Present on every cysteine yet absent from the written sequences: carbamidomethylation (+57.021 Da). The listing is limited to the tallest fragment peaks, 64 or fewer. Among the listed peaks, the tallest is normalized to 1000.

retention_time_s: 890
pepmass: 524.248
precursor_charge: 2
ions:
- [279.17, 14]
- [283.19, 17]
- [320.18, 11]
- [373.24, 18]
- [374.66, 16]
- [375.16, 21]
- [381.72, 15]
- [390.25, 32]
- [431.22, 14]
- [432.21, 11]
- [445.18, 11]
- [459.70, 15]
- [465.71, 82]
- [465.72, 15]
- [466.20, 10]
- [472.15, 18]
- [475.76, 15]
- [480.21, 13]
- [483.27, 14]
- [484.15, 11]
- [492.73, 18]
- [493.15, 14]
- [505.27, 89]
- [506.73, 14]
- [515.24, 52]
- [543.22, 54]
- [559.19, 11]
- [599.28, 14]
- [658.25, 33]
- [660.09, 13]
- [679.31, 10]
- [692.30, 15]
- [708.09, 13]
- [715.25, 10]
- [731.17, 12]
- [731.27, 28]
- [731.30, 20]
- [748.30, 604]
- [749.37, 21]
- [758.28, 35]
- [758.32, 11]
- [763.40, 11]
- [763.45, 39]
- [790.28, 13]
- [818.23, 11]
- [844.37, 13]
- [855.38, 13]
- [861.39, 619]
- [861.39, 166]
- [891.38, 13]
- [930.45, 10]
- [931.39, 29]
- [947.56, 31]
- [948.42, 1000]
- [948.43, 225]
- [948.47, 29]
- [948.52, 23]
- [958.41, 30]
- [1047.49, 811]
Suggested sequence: VSIY[Phospho]DSKR (prob. 99%)
Modified residues: phosphorylation on Y4 | Chemical formula: C42H71N12O17P | Monoisotopic mass: 1046.4798 Da | Explained intensity: 77% | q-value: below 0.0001 | Observed mass: 1046.481 Da
Interpreted peaks:
390.25 y3
505.27 y4
748.30 y5
374.66 y5++
861.39 y6
948.42 y7
543.22 b4
658.25 b5
731.27 y5-NH3
844.37 y6-NH3
931.39 y7-NH3
465.71 y7-H2O++
466.20 y7-NH3++
855.38 b7-H2O
515.24 p-H2O++
1047.49 p
472.15 IY[Phospho]D internal

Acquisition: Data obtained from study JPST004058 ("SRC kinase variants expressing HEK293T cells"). Derived from Homo sapiens. Sample conditions: strain: HEK293T; material: cell lysate; extract: TiO2 phosphopeptide enrichment. Digestion was done with trypsin.